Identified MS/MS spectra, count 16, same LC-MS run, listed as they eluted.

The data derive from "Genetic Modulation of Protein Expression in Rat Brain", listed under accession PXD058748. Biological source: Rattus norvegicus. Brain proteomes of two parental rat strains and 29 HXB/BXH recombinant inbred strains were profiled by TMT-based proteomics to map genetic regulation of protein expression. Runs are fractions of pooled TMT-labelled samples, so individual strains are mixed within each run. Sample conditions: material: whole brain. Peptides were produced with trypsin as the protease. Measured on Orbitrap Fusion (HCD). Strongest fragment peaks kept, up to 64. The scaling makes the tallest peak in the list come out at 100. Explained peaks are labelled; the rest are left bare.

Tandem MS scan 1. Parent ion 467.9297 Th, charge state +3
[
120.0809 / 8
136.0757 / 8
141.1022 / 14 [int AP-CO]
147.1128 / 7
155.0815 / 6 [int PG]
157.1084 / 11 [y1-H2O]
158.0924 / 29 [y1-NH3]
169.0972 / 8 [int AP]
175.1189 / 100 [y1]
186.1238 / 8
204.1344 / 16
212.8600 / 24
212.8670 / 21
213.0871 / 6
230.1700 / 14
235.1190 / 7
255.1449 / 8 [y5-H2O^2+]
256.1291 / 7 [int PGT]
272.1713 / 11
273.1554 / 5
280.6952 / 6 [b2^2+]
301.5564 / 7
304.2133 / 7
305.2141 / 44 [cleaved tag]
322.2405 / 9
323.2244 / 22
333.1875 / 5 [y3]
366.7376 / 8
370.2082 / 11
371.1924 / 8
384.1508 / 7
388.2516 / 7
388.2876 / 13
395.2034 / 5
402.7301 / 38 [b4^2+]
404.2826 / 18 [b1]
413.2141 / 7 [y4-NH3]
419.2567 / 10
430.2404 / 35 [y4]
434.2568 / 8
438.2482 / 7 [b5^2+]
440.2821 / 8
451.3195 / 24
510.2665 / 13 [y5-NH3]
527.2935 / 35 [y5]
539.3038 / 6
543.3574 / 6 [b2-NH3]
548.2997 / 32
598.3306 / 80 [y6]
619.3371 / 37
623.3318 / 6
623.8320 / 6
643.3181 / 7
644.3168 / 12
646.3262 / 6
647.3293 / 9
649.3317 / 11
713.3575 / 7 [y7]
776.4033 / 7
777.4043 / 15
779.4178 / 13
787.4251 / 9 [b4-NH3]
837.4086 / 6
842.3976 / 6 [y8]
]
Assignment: (+304.21)-VREDAPPGTR 99%
Calculated monoisotopic mass: 1400.7697 Da

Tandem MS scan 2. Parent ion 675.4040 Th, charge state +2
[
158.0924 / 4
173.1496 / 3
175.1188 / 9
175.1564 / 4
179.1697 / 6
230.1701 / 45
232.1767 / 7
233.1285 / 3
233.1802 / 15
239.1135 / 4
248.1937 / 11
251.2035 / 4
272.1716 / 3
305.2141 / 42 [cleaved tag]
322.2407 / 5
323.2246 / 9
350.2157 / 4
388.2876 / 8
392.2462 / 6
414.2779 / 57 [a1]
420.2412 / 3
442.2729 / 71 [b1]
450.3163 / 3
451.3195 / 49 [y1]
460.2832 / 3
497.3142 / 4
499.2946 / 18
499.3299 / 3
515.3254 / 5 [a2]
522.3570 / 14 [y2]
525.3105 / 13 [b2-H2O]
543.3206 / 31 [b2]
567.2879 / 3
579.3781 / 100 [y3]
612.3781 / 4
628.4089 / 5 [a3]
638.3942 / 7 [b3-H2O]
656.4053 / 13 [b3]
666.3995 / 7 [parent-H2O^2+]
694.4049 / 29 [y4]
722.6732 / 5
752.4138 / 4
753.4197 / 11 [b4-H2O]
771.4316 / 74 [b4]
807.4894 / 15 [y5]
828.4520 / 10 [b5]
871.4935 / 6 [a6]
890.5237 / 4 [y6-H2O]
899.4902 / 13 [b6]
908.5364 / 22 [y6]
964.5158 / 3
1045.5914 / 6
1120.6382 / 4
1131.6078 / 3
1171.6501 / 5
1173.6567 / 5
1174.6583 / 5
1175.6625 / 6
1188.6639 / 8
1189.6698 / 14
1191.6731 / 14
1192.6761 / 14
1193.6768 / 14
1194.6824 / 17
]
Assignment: (+304.21)-HTLDGAK(+304.21) 99%
Calculated monoisotopic mass: 1348.7960 Da

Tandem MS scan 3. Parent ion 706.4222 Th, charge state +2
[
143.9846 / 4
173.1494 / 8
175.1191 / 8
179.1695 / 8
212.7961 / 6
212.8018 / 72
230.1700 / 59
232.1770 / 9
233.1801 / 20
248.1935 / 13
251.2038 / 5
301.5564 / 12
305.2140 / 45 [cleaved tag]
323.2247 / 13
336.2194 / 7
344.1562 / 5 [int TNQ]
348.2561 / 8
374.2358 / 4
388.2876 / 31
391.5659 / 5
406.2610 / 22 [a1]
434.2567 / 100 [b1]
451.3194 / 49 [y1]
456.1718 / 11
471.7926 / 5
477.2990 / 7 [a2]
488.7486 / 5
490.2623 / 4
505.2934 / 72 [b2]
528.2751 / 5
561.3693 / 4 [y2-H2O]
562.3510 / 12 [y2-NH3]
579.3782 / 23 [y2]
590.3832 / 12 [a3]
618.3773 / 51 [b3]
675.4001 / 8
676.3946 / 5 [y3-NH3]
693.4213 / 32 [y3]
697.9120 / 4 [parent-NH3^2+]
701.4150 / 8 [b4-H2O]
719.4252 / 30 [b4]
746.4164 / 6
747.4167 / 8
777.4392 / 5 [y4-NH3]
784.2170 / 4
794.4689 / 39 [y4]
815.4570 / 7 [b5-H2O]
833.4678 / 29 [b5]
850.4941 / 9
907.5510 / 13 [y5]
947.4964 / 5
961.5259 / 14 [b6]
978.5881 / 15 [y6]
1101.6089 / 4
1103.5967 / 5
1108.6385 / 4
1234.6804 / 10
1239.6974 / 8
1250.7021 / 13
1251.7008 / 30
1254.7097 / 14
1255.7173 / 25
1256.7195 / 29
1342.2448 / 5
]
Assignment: (+304.21)-EALTNQK(+304.21) 99%
Calculated monoisotopic mass: 1410.8328 Da

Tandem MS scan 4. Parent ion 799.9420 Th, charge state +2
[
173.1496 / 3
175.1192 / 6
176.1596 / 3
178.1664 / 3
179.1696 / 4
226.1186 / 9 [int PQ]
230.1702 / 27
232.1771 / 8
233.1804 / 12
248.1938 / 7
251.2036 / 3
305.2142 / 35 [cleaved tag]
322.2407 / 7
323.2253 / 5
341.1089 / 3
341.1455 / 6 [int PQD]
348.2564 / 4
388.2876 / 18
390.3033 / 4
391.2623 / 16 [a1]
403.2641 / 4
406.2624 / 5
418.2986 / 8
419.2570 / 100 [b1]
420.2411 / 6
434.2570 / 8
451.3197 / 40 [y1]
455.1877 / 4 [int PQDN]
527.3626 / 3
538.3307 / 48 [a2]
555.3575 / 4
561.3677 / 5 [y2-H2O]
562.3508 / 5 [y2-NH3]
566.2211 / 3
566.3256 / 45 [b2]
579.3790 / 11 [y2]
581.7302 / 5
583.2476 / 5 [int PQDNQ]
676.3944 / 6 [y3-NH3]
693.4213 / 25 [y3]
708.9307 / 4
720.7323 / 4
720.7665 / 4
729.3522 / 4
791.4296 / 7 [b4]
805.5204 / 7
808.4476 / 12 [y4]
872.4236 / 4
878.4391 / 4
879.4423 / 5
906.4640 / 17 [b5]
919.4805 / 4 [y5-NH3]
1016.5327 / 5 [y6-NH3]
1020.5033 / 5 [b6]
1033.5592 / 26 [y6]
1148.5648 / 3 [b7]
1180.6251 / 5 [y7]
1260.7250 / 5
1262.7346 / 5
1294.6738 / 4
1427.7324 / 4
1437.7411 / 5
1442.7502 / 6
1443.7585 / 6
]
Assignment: (+304.21)-NFPQDNQK(+304.21) 99%
Calculated monoisotopic mass: 1597.8710 Da

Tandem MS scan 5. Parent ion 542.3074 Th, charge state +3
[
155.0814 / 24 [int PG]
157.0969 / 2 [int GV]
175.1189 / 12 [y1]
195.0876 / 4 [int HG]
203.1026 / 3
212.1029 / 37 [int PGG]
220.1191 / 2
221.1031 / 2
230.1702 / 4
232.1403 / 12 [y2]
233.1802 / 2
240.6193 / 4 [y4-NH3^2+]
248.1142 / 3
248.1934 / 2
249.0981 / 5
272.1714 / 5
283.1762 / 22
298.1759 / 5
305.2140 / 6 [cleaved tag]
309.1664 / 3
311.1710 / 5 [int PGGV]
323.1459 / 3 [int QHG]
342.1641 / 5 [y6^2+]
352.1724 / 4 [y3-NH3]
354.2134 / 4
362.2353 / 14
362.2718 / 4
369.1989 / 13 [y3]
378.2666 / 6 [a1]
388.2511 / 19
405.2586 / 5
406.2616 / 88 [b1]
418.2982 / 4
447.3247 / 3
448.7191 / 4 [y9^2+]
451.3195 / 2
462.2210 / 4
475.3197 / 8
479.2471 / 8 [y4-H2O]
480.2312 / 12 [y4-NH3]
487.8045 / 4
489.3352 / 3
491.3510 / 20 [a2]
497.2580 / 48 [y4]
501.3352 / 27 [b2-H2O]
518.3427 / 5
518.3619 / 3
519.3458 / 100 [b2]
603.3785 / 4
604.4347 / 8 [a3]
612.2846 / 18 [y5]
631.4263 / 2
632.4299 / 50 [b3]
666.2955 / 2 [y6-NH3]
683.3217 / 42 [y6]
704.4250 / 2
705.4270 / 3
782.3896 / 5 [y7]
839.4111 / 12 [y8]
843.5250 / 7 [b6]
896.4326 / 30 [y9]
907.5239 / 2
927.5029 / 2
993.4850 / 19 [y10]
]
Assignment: (+304.21)-TILPGGVADQHGR 99%
Calculated monoisotopic mass: 1623.9017 Da

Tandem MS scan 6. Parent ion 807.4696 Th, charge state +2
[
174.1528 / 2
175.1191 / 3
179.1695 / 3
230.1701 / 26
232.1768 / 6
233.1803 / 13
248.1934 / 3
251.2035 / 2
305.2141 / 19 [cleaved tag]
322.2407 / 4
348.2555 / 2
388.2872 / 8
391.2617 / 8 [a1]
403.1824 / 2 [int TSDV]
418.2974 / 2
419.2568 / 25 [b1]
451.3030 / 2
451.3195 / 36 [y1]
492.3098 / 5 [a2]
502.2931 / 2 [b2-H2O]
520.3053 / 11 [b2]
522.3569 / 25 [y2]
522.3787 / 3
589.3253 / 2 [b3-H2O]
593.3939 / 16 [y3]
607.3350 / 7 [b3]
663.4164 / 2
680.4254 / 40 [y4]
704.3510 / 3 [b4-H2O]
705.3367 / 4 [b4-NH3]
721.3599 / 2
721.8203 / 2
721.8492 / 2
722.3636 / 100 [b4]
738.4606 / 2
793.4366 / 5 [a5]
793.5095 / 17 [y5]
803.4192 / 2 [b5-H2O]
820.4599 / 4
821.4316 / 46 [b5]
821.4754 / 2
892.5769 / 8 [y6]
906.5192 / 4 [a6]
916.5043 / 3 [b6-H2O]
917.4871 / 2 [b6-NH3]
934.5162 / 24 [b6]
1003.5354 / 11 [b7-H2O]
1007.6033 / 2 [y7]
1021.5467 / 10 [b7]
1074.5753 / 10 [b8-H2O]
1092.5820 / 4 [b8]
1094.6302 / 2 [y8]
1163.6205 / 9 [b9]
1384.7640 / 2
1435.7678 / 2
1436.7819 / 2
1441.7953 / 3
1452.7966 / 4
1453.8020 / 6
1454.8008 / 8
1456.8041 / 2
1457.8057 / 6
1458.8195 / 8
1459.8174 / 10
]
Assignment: (+304.21)-NTSDVISAAK(+304.21) 99%
Calculated monoisotopic mass: 1612.9281 Da

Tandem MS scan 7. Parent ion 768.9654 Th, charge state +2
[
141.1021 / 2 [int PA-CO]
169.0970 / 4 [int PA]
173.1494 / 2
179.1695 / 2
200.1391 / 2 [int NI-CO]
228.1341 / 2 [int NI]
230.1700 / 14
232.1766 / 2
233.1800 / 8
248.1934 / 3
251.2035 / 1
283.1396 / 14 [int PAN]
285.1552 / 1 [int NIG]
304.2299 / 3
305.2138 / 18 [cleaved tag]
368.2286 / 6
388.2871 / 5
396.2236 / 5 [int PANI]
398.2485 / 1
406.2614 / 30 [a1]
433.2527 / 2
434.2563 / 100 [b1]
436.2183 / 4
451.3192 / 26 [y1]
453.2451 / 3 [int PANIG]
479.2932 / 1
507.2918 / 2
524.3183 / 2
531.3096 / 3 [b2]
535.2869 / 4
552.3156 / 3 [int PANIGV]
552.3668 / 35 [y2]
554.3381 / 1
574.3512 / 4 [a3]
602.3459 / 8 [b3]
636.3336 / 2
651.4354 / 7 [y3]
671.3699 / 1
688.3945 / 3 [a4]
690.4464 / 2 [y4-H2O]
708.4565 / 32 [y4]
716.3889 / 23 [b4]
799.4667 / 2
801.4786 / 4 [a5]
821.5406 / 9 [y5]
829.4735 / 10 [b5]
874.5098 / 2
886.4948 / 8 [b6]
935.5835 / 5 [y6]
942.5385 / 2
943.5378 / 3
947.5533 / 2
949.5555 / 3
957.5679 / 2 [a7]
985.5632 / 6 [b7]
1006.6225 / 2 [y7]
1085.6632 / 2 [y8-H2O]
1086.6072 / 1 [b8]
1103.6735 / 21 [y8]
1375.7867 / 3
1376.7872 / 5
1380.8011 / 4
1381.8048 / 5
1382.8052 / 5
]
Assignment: (+304.21)-EPANIGVTK(+304.21) 99%
Calculated monoisotopic mass: 1535.9168 Da

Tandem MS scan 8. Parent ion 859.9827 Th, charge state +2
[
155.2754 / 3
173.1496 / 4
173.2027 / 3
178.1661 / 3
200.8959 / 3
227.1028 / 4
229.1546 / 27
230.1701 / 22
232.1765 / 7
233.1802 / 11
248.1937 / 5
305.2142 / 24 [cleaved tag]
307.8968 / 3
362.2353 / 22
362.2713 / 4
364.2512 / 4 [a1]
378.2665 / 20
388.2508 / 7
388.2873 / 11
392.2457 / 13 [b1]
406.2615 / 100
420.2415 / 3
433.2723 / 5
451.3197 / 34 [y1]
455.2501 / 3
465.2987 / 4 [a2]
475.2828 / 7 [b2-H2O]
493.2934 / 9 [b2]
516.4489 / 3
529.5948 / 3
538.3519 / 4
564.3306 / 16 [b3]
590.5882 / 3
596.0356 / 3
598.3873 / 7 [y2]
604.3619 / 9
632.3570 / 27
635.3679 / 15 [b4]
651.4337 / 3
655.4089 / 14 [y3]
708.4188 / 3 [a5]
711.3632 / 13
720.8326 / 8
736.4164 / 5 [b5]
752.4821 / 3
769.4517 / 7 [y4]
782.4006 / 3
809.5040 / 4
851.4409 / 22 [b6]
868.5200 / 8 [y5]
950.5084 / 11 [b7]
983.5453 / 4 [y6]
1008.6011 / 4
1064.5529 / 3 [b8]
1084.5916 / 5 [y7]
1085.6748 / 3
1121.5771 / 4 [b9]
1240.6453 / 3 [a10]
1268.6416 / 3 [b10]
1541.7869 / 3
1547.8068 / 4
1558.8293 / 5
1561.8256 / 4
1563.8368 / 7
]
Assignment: (+304.21)-STAATDVNGFK(+304.21) 99%
Calculated monoisotopic mass: 1717.9496 Da

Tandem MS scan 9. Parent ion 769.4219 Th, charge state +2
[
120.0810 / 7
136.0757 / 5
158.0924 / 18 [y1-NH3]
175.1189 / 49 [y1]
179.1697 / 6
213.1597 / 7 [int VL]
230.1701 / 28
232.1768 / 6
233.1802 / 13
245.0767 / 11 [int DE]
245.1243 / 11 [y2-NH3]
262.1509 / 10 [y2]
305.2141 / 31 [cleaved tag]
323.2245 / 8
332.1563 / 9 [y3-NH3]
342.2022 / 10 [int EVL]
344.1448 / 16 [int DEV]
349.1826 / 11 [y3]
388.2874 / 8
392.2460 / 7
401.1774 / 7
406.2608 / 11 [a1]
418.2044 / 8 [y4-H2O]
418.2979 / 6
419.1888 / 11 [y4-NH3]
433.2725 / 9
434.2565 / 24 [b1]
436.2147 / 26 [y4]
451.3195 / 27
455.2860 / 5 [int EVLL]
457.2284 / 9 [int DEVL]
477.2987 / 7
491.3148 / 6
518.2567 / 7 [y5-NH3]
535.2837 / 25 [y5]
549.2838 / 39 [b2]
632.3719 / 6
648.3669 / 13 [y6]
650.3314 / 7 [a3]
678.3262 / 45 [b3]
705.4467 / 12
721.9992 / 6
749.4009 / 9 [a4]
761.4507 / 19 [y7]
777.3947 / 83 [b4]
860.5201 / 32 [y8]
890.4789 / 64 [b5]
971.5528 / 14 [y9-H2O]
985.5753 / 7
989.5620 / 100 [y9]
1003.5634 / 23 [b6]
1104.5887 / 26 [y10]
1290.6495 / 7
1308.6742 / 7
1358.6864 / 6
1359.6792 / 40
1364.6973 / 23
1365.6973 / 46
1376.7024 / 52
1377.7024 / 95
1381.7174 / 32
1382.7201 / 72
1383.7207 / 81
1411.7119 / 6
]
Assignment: (+304.21)-EDEVLLVSSSR 99%
Calculated monoisotopic mass: 1536.8320 Da

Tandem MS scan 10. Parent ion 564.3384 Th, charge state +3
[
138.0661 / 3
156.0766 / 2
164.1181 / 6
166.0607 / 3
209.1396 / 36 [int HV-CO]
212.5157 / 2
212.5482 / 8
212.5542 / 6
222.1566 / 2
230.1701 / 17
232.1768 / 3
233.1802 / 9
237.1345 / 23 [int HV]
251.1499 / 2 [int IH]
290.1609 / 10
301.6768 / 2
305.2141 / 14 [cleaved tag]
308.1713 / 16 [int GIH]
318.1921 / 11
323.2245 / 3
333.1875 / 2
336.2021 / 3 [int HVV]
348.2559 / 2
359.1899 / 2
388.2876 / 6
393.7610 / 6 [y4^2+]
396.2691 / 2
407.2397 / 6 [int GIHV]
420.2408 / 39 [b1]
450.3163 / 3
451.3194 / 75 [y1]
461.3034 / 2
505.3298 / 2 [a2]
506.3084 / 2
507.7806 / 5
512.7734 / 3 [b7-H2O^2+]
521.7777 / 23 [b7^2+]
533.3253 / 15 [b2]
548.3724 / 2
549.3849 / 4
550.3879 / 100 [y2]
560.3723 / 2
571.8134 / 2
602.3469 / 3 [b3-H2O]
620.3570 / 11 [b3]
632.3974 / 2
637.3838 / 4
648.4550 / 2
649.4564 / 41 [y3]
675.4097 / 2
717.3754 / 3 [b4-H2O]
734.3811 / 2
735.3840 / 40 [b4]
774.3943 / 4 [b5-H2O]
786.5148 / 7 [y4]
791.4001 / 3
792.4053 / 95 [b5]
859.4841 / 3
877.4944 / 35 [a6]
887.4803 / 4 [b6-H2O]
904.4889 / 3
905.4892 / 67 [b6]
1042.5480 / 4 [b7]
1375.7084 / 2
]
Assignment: (+304.21)-DLSDGIHVVK(+304.21) 99%
Calculated monoisotopic mass: 1689.9911 Da

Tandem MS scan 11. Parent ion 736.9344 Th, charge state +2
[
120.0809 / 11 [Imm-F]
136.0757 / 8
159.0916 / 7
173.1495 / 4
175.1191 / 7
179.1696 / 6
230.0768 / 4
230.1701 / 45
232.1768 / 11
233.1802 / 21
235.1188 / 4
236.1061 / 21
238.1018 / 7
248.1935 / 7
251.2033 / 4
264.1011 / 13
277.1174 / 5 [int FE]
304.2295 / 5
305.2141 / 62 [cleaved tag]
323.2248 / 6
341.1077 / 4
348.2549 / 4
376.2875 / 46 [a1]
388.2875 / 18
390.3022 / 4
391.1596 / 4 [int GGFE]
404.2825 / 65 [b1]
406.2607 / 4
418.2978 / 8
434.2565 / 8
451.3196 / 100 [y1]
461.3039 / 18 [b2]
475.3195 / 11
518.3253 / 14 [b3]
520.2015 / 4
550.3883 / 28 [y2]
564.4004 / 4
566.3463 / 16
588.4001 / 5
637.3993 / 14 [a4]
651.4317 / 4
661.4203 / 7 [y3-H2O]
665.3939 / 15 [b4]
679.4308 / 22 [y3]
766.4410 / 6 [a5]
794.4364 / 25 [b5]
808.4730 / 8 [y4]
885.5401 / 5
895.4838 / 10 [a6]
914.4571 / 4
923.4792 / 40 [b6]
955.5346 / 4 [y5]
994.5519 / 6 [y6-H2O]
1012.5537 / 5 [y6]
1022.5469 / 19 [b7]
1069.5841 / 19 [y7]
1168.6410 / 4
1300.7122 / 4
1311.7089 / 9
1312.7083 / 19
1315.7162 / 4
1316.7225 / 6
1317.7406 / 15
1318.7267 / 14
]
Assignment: (+304.21)-VGGFEEVK(+304.21) 99%
Calculated monoisotopic mass: 1471.8532 Da

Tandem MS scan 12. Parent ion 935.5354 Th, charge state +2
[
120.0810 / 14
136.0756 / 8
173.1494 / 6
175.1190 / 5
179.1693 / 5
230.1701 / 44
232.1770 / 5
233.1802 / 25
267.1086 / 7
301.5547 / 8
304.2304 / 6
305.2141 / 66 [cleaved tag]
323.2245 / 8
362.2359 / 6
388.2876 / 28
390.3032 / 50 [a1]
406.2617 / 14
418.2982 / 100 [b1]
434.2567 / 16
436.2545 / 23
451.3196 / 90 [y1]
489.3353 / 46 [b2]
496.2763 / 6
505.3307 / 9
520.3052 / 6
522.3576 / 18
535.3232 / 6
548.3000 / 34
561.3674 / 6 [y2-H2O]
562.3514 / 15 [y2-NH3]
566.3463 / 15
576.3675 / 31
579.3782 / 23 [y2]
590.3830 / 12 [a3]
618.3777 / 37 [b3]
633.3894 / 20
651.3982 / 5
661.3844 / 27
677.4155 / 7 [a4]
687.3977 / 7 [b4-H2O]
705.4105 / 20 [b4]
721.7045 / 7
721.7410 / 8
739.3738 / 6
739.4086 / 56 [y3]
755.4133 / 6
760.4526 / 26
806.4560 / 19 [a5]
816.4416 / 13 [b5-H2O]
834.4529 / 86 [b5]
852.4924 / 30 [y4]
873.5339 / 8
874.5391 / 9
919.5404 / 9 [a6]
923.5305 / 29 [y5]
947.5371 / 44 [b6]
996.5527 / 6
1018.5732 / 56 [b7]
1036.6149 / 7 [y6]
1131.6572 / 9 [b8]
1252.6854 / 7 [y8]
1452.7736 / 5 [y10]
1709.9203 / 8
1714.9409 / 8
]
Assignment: (+304.21)-LAESEIALC(+57.02)QK(+304.21) 99%
Calculated monoisotopic mass: 1869.0527 Da

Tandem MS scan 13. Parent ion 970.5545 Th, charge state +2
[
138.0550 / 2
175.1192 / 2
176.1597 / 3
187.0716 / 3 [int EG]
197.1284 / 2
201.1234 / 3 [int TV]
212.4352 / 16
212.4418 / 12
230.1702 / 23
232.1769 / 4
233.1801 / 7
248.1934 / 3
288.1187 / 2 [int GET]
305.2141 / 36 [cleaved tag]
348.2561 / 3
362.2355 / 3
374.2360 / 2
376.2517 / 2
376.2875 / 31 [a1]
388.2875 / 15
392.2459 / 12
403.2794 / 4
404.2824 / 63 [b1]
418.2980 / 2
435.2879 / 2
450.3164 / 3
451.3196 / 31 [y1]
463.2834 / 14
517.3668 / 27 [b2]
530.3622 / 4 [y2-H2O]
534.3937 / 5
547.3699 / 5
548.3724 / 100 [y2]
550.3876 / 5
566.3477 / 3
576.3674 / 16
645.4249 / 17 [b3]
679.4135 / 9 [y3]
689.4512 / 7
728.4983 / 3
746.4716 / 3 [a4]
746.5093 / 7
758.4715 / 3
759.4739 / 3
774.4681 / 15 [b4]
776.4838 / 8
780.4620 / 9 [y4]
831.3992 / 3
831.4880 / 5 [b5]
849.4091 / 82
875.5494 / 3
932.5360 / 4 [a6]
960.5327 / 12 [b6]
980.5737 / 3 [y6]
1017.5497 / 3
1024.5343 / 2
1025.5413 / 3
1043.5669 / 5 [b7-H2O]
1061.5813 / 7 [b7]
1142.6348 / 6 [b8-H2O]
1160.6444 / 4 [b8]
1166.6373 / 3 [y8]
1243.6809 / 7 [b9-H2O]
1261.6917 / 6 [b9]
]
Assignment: (+304.21)-VLQEGETVTMPK(+304.21) 99%
Calculated monoisotopic mass: 1939.0945 Da

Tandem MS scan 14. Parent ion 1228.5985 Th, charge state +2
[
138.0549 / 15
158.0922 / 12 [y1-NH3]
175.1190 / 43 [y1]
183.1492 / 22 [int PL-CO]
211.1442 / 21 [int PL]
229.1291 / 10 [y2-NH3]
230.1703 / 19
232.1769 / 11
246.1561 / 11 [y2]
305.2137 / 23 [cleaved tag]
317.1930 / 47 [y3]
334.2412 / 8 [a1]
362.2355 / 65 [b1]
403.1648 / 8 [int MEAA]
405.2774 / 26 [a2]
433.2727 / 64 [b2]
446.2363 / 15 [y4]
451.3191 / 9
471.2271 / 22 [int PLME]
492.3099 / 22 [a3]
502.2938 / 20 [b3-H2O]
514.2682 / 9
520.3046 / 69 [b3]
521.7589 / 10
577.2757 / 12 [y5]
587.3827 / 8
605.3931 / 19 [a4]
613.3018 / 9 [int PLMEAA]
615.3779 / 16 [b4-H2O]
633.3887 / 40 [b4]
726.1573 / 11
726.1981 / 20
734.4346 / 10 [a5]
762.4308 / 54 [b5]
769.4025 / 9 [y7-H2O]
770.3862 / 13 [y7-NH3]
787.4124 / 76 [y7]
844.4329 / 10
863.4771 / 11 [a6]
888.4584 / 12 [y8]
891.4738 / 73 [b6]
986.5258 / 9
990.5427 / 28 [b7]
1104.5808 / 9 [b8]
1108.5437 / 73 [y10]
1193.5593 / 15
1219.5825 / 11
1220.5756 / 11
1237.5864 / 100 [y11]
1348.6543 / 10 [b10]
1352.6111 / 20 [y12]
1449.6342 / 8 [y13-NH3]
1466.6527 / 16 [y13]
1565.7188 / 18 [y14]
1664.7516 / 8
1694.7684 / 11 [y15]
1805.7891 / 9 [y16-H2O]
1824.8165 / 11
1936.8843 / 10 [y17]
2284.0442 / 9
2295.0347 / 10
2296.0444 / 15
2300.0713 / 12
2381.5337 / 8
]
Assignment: (+304.21)-GASLEEVNDEGYTPLMEAAR 99%
Calculated monoisotopic mass: 2455.1862 Da

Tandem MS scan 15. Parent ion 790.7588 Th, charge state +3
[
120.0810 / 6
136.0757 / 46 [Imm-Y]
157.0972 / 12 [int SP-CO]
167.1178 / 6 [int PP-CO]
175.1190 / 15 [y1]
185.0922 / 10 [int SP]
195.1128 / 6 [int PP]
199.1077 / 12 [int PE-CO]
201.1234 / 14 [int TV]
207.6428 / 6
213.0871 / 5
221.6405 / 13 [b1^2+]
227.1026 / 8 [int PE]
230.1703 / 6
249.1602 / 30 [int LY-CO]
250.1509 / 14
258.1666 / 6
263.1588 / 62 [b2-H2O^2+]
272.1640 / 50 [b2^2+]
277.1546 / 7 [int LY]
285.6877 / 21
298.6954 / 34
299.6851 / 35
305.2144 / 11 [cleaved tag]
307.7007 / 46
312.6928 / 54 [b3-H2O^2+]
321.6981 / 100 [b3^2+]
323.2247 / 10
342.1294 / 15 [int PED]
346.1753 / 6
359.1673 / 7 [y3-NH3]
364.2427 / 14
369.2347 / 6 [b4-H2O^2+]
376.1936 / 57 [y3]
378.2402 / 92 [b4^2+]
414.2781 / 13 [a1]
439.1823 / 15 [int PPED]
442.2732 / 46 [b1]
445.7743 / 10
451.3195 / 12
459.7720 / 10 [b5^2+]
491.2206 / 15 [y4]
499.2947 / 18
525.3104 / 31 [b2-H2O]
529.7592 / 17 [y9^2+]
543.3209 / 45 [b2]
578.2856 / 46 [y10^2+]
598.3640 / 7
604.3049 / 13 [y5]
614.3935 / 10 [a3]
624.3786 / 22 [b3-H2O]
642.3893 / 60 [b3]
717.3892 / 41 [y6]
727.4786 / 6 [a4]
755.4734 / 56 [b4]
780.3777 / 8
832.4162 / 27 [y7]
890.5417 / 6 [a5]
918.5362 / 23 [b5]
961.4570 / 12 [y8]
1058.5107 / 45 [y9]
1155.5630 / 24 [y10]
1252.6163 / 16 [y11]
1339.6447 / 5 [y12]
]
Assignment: (+304.21)-HTVLYISPPPEDLLDNSR 99%
Calculated monoisotopic mass: 2369.2552 Da

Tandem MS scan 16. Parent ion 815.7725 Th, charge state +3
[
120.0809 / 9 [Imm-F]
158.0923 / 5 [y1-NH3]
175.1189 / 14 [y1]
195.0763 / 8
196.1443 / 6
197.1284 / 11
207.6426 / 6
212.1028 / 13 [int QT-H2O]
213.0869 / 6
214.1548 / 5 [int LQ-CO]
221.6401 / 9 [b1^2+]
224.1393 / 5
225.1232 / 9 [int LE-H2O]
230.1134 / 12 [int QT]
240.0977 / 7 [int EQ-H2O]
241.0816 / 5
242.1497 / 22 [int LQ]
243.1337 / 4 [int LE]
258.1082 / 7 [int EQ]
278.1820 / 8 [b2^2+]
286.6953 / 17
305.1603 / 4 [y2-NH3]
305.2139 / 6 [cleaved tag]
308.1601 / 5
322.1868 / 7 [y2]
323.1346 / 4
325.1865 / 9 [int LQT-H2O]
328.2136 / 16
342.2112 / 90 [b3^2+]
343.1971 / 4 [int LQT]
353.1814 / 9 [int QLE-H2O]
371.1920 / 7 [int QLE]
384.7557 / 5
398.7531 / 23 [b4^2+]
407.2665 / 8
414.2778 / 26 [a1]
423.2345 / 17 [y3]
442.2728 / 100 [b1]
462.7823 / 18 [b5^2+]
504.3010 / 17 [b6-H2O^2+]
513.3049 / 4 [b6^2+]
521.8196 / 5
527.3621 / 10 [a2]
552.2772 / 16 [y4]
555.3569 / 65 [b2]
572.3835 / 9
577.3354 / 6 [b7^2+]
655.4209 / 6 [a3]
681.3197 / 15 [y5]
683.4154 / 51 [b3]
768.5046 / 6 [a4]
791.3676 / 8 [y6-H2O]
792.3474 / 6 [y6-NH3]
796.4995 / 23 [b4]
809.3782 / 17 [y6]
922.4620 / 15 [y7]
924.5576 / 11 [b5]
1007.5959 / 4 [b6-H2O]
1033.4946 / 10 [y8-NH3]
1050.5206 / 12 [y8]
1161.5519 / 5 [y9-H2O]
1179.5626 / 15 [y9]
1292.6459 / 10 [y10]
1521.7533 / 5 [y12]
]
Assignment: (+304.21)-HLQLQTQLEQLQEETFR 99%
Calculated monoisotopic mass: 2444.2984 Da